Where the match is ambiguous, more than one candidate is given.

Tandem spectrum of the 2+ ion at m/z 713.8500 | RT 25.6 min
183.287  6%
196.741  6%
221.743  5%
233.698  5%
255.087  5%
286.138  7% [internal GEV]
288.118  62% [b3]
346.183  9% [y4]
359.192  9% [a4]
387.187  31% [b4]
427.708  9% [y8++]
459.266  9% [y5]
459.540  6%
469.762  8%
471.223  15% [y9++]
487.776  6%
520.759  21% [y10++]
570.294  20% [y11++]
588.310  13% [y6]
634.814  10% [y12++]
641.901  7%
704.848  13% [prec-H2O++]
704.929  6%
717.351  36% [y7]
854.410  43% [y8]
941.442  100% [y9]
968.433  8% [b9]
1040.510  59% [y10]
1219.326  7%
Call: TGEVVSHEELGGGR
Estimated confidence: near certain, 99%
Other contenders: nothing close
Precursor mass error: +0.4 ppm | Explained intensity: 88% | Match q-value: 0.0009 | Protein: methylcrotonoyl-CoA carboxylase (CTHT_0013320, G0S1E6) | Cleavage: one end was not made by the enzyme | Order taken from the database: T1-G2, G11-R14

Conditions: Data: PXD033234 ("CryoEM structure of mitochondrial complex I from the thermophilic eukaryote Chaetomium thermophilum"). The sample derives from Thermochaetoides thermophila. Recorded for this sample: material: purified mitochondrial complex I. Protein digestion was performed with trypsin. Mass spectrometer: Orbitrap Fusion Lumos. Fragmentation method: HCD.